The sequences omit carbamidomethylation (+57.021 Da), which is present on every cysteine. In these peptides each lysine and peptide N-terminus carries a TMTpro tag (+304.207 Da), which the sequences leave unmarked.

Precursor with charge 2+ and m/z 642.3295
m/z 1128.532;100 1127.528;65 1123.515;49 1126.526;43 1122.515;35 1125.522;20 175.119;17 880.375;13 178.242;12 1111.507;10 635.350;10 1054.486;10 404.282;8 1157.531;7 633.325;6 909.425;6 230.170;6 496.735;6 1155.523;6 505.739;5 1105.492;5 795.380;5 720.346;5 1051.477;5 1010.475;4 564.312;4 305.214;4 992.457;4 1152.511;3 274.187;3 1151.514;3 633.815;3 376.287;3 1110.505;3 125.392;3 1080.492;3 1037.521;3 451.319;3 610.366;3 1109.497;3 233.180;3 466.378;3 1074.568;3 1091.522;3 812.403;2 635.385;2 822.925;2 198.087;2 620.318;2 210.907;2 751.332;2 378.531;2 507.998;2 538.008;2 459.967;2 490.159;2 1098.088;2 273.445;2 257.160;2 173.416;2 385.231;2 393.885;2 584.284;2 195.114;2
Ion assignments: 175.12 y1 +R | 274.19 y2 +V | 720.35 y6 | 880.38 y7 +C | 404.28 b1 +V | 564.31 b2 +C | 635.35 b3 +A | 795.38 b4 +C | 909.43 b5 +N | 1010.48 b6 +T | 257.16 y2-17 | 992.46 b6-18 | 1091.52 b7-18 | 376.29 a1 | 633.33 p-18^2 | 633.82 p-17^2 | 305.21 intact tag
Match: VCACNTVR
Reliability: 99%
Molecular formula: C45[13C]7H91N15[15N]2O16S2 | Theoretical neutral mass: 1282.6447 Da | Explained intensity: 18% | Bonds covered: 7 of 7 | Protein: Integrator complex subunit 8 (INTS8, Q75QN2) | Position in protein: 384-391 | Protein's organism: Homo sapiens | Measured neutral mass: 1282.644 Da | Residues whose order the peaks leave open: none

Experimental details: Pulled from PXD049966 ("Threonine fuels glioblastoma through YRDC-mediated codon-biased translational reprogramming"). Origin (species): Homo sapiens. The peptides result from digestion with trypsin. Run on Orbitrap Fusion Lumos, fragmented with HCD.